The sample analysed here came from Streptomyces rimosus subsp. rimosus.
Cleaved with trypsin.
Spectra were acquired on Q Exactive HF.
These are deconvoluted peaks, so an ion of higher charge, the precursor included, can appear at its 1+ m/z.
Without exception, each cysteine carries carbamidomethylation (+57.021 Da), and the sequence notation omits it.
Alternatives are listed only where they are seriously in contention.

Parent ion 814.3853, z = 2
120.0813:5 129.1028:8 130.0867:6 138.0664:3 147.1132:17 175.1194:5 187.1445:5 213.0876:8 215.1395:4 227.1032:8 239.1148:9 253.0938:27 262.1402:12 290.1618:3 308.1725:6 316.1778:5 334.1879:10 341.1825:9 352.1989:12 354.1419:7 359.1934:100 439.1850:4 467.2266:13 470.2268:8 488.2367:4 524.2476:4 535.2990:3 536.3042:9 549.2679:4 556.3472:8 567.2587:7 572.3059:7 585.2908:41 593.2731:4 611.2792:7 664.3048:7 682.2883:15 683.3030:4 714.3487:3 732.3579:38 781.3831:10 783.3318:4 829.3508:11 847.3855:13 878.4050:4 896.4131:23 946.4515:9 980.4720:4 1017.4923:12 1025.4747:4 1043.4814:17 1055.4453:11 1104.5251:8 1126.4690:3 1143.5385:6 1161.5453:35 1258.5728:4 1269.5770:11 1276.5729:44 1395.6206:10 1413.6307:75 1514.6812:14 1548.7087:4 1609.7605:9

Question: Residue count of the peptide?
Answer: The peptide has 15 residues.

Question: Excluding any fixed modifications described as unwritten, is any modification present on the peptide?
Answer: No, none to report.

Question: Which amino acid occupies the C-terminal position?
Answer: K, lysine.

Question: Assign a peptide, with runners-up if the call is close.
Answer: LTHDGSAVDFPEPDK
Certainty: 0.99
Alternatives: none close

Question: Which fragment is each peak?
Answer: imm. F (120.0813); y1-H2O (129.1028); y1-NH3 (130.0867); y1 (147.1132); a2 (187.1445); internal PD (213.0876); b2 (215.1395); internal PE (227.1032); internal TH (239.1148); internal HD (253.0938); y2 (262.1402); b3-H2O (334.1879); y3-H2O (341.1825); b3 (352.1989); internal THD (354.1419); y3 (359.1934); internal PEPD (439.1850); b4 (467.2266); y4-H2O (470.2268); y4 (488.2367); b5 (524.2476); y5 (585.2908); b6-H2O (593.2731); b6 (611.2792); b7-H2O (664.3048); y6-H2O (714.3487); y6 (732.3579); b8 (781.3831); y7 (847.3855); b9-H2O (878.4050); b9 (896.4131); y8 (946.4515); y9 (1017.4923); b10-H2O (1025.4747); b10 (1043.4814); y10 (1104.5251); y11-H2O (1143.5385); y11 (1161.5453); y12-H2O (1258.5728); b12 (1269.5770); y12 (1276.5729); y13-H2O (1395.6206); y13 (1413.6307); y14 (1514.6812)